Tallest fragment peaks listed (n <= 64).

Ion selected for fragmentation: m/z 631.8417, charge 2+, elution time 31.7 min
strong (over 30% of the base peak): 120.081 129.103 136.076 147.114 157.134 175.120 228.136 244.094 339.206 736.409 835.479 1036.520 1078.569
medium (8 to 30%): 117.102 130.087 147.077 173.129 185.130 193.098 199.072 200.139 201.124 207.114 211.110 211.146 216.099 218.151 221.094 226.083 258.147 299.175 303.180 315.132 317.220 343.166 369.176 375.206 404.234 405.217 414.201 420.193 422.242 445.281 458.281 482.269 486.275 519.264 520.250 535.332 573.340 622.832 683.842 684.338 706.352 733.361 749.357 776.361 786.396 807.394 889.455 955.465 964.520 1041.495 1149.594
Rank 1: LANEVYQQVAK
Probability: 99%
Runners-up: -
PTMs: none
Formula: C56H91N15O18
Calculated monoisotopic mass: 1261.6667 Da
Precursor error: +1.7 ppm
Order not shown by the fragments: none
Labelled peaks: 736.41 (y6), 835.48 (y7), 129.10 (y1-H2O), 136.08 (imm Y), 157.13 (a2), 1078.57 (y9), 147.11 (y1), 185.13 (b2), 622.83 (parent-H2O²⁺), 201.12 (y2-NH3), 299.18 (b3), 343.17 (int. NEV), 218.15 (y2), 445.28 (y4), 317.22 (y3), 573.34 (y5), 964.52 (y8), 519.26 (int. VYQQ), 1149.59 (y10), 420.19 (int. YQQ), 130.09 (y1-NH3), 200.14 (y2-H2O), 315.13 (int. ANE), 414.20 (int. ANEV)

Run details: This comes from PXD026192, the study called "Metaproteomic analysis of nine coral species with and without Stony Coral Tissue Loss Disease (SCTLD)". The sample: organism: Pseudodiploria clivosa; material: coral nubbin (tissue with skeleton). Digestion: trypsin. Instrument | Orbitrap Fusion Lumos.